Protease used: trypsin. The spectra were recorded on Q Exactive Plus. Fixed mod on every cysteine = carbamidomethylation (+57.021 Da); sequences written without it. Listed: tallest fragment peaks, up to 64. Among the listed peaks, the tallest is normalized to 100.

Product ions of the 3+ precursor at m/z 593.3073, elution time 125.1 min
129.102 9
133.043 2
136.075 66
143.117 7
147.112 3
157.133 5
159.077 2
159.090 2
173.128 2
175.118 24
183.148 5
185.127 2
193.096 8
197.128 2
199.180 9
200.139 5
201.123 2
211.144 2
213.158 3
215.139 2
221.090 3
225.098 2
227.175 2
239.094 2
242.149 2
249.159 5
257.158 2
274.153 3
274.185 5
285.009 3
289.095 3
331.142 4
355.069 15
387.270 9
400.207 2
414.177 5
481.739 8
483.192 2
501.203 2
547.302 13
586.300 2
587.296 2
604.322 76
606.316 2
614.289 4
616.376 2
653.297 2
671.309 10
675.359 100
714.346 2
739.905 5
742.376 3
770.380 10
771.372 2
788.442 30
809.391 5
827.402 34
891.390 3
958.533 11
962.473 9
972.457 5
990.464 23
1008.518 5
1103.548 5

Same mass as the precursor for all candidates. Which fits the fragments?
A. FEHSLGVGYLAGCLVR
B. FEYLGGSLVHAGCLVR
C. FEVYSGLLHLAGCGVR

(A)

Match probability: 99%
Identified fragments: imm(C(cam)) (133.043); imm(Y) (136.075); LA-CO internal (157.133); SL-CO internal (173.128); y1 (175.118); LA internal (185.127); GY-CO internal (193.096); SL internal (201.123); LV internal (213.158); GY internal (221.090); HS internal (225.098); LAG internal (242.149); y2-NH3 (257.158); y4++ (274.153); y2 (274.185); AGC internal (289.095); GCL internal (331.142); y3 (387.270); b3 (414.177); b4-H2O (483.192); b4 (501.203); y4 (547.302); a5 (586.300); precursor-H2O+++ (587.296); y5 (604.322); b5 (614.289); b6-H2O (653.297); b6 (671.309); y6 (675.359); b7 (770.380); y7 (788.442); b8-H2O (809.391); b8 (827.402); a9 (962.473); b9-H2O (972.457); b9 (990.464); y9 (1008.518); b10 (1103.548)